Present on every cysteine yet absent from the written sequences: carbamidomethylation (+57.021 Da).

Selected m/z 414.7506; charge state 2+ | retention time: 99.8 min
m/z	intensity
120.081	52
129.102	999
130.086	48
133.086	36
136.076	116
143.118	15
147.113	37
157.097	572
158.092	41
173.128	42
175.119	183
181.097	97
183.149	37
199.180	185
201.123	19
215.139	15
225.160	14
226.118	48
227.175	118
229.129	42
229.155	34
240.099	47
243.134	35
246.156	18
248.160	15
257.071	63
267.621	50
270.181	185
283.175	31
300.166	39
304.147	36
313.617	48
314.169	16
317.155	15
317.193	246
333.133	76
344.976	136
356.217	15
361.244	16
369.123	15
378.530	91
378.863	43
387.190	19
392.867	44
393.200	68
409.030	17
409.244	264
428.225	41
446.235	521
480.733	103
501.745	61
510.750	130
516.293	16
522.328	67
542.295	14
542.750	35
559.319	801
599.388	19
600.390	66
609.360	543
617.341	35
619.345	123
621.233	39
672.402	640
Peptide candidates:
* (carb)-ILLEAAR (confidence 60%)
* (carb)-ILIEAAR (confidence 30%)
Observed mass: 827.487 Da
Annotation, taking the likeliest candidate: 129.10 is a1; 559.32 is y5; 672.40 is y6; 157.10 is b1; 446.24 is y4; 317.19 is y3; 199.18 is internal-LL-CO; 270.18 is b2; 175.12 is y1; 227.18 is internal-LL; 229.13 is y2-NH3; 428.23 is y4-H2O; 158.09 is y1-NH3; 300.17 is y3-NH3; 243.13 is internal-LE; 246.16 is y2; 314.17 is internal-LEA; 356.22 is internal-LLE; 215.14 is internal-LE-CO; 542.30 is y5-NH3

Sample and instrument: Material from Homo sapiens was analysed. The sample: strain: LX-2; material: hepatic stellate cells (live-cell labeling); comparison: 20 µM DP-PT probe versus 20 µM DP-PT probe plus 100 µM DP. Proteins were cut into peptides with trypsin. The measurements used Q Exactive as the mass spectrometer and HCD for fragmentation.